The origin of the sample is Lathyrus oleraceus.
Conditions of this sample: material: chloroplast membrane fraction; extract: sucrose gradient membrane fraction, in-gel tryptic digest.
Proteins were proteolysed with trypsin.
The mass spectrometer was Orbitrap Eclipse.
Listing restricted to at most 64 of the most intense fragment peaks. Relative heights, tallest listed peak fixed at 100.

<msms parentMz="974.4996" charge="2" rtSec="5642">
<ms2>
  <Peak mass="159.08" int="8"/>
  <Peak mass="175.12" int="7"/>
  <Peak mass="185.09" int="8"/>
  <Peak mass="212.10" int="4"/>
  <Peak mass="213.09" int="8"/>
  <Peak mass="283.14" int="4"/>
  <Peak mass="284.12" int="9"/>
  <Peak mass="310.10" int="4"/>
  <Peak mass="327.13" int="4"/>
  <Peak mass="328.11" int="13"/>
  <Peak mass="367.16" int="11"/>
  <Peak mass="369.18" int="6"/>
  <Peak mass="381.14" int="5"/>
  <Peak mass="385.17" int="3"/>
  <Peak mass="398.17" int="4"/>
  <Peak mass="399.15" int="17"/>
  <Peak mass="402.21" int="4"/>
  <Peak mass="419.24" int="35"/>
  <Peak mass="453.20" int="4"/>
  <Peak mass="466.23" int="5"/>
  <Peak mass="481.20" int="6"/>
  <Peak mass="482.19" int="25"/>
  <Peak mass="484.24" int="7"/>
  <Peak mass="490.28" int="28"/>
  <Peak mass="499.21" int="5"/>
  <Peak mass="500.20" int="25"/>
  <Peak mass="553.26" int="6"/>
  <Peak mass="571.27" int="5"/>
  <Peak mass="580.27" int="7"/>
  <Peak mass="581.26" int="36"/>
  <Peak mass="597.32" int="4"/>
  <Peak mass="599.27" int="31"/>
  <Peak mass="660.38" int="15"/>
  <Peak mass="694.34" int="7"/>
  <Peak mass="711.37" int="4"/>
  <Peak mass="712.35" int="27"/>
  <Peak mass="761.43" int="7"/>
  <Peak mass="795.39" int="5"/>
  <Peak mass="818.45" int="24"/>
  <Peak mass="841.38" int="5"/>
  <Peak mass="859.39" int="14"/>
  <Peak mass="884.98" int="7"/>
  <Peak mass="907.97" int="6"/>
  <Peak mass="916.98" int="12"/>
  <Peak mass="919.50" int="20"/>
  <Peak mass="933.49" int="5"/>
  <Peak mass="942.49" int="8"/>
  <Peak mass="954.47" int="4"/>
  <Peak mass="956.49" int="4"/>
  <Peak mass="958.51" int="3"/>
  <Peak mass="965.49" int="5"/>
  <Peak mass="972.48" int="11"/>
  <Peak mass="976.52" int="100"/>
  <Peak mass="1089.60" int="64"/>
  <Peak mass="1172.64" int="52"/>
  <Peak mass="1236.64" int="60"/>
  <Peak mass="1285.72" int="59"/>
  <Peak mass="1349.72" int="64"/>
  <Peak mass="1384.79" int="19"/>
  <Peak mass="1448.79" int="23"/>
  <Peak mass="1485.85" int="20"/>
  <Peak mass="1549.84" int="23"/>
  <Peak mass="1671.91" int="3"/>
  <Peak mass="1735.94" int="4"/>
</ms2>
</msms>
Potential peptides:
  DPN(deam)ATVIM(ox)LGTGTGIAPFR 0.99
Elemental formula: C85H138N22O28S | Calculated mass: 1946.9772 Da | Precursor error: +3.8 ppm | Explained intensity: 91% | Backbone bonds with an ion: 16 of 18 | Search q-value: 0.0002 | Order taken from the database: G14-I15, P17-F18
Interpreted peaks:
  976.52 y10+
  1089.60 y11+
  1349.72 y13+
  1236.64 y12+
  1285.72 y13-CH4SO+
  1172.64 y12-CH4SO+
  581.26 b6-H2O+
  419.24 y3+
  599.27 b6+
  490.28 y4+
  712.35 b7+
  500.20 b5+
  482.19 b5-H2O+
  818.45 y8+
  1549.84 y15+
  1448.79 y14+
  919.50 y9+
  1485.85 y15-CH4SO+
  1384.79 y14-CH4SO+
  399.15 b4+
  660.38 y6+
  859.39 b8+
  328.11 b3+
  916.98 y18++
  284.12 internal PN(deam)A
  213.09 b2+
  159.08 internal GT
  942.49 precursor-CH4SO++
  185.09 a2+
  884.98 y18-CH4SO++
  761.43 y7+
  694.34 b7-H2O+
  484.24 internal PN(deam)ATV
  175.12 y1+
  907.97 y18-H2O++
  571.27 a6+
  381.14 b4-H2O+
  795.39 b8-CH4SO+
  841.38 b8-H2O+
  965.49 precursor-H2O++
  597.32 internal PN(deam)ATVI
  402.21 y3-NH3+
  954.47 b9-H2O+
  310.10 b3-H2O+
  958.51 y10-H2O+
  385.17 internal PN(deam)AT
  1671.91 y17-CH4SO+